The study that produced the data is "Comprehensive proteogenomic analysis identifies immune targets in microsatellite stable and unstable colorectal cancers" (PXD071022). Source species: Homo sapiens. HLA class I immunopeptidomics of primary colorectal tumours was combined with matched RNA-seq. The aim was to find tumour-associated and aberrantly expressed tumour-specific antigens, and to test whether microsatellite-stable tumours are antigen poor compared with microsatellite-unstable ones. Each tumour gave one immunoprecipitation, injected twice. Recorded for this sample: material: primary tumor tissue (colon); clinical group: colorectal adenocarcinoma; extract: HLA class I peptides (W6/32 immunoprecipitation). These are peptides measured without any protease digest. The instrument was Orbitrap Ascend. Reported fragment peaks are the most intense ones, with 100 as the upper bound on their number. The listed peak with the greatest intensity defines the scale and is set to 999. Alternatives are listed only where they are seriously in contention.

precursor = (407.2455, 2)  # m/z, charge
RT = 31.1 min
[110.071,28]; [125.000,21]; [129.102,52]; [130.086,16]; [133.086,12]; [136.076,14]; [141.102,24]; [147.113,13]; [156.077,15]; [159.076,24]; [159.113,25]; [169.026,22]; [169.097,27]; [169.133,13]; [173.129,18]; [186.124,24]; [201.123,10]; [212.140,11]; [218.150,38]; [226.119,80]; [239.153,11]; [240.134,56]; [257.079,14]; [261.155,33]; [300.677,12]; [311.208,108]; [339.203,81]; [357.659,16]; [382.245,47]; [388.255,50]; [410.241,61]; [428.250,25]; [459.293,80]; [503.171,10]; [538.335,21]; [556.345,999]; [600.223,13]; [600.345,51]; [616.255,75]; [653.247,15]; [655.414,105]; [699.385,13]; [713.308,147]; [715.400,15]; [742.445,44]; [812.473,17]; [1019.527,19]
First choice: ASVPAGIAK
P(correct): 99%
Elemental formula: C36H64N10O11
Bond coverage: 7 of 8
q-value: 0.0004
Taxon: Homo sapiens
Measured neutral mass: 812.476 Da
Matched peaks:
y1: 147.113
y2: 218.150
y4: 388.255
y5: 459.293
y6: 556.345
y7: 655.414
y8: 742.445
b2: 159.076
y1-18: 129.102
y1-17: 130.086
y2-17: 201.123
b3-18: 240.134
internal-PA-28: 141.102
internal-PA: 169.097
internal-PAG: 226.119
internal-PAGI: 339.203
internal-PAGIA: 410.241